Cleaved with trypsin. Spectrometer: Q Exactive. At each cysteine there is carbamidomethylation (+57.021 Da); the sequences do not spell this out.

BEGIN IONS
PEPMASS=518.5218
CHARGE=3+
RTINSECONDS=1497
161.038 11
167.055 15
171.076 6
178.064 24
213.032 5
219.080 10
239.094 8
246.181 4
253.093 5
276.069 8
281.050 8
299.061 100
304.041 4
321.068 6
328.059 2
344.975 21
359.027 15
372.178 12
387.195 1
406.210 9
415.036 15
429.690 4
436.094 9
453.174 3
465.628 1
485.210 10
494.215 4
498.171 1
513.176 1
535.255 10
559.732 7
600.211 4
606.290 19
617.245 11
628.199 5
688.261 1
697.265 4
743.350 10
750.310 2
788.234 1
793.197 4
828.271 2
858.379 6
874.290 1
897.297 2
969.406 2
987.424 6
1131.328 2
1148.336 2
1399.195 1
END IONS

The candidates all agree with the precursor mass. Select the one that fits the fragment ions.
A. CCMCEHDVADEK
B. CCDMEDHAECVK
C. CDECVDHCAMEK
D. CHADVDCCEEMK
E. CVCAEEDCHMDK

Result: B, CCDMEDHAECVK.

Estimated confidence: 99%
Peaks accounted for: 606.290: y5+; 372.178: y6++; 617.245: y10++; 743.350: y6+; 535.255: y4+; 485.210: y8-H2O++; 406.210: y3+; 436.094: b3+; 559.732: y9++; 858.379: y7+; 987.424: y8+; 321.068: b2+; 697.265: y11++; 429.690: y7++; 246.181: y2+; 793.197: b6-H2O+; 494.215: y8++; 453.174: internal-EDHA; 1148.336: b9+; 969.406: y8-H2O+; 513.176: internal-MEDH; 465.628: b7-H2O++; 688.261: y11-H2O++